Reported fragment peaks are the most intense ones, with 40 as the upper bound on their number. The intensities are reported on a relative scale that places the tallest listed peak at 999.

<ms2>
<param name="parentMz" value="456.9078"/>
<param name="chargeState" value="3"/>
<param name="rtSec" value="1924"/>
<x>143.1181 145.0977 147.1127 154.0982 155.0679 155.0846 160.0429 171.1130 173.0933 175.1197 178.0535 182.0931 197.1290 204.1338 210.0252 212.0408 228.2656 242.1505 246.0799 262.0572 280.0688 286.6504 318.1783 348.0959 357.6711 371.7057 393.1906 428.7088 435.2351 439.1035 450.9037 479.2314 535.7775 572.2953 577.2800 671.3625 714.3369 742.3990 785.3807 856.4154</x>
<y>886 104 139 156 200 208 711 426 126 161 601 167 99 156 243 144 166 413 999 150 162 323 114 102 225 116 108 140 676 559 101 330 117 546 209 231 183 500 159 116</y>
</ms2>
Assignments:
y1+ +K	147.1127
y2+ +G	204.1338
y3+ +N	318.1783
y5+ +C[Carbamidomethyl]V	577.2800
y6+ +H	714.3369
y6++	357.6711
y7+ +A	785.3807
y7++	393.1906
y8+ +A	856.4154
y8++	428.7088
y9++ +T	479.2314
y10++ +L	535.7775
b2-H2O+	182.0931
precursor-H2O+++	450.9037
Peptide call: QAVLTAAHC[Carbamidomethyl]VNGK - very strong
Mass error: +2.6 ppm
Cleavages seen: 9 of 12
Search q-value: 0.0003
Residues the ladder does not order: Q1-V3, C9-V10

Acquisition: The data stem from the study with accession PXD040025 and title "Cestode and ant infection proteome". Organism of origin: Temnothorax nylanderi. Digestion: trypsin. Instrument: Q Exactive HF, HCD.